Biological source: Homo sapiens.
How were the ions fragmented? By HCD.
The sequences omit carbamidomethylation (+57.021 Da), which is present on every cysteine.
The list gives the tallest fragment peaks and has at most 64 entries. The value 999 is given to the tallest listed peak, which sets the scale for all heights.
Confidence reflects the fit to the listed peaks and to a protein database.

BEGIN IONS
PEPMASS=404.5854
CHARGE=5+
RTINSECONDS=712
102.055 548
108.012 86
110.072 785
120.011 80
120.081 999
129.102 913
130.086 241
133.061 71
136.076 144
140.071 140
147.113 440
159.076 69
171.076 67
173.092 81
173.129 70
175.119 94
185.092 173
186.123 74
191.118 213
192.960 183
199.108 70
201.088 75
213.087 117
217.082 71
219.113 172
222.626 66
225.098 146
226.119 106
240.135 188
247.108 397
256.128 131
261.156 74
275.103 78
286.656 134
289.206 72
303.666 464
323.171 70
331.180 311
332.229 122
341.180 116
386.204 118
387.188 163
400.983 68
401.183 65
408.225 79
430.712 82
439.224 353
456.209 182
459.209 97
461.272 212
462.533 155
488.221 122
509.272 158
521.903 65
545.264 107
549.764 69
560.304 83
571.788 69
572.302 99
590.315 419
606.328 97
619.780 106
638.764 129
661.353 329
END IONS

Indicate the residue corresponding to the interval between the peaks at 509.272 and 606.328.
Peak-to-peak difference 97.056; matches proline (P), residue mass 97.053.

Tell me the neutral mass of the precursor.
A neutral mass of 2017.891 Da follows from (m/z − 1.00728) × 5.

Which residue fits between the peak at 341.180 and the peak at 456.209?
The gap is 115.029, which matches aspartate (D), residue mass 115.027.

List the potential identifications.
(-17.03)-QKTDTSHHDQDHPTFNK, 99%

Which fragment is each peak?
Imm-H 110.072 | Imm-F 120.081 | y1-H2O 129.102 | y1-NH3 130.086 | y1 147.113 | b2 240.135 | y2 261.156 | y5++ 303.666 | b3-H2O 323.171 | b3 341.180 | precursor-H2O^5 400.983 | precursor-NH3^5 401.183 | y3 408.225 | b4 456.209 | y11+++ 459.209 | y12+++ 488.221 | y4 509.272 | y13+++ 521.903 | y5 606.328 | y10++ 619.780 | b11++ 638.764

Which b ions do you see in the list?
b2, b3, b4 and b11.

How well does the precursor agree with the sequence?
+1.4 ppm, based on a calculated m/z of 404.5848.

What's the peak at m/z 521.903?
m/z 521.903 corresponds to y13+++, i.e. the last 13 residues (TSHHDQDHPTFNK), charge 3+.

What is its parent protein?
Alpha-1-antitrypsin (SERPINA1, P01009), residues 33 to 49.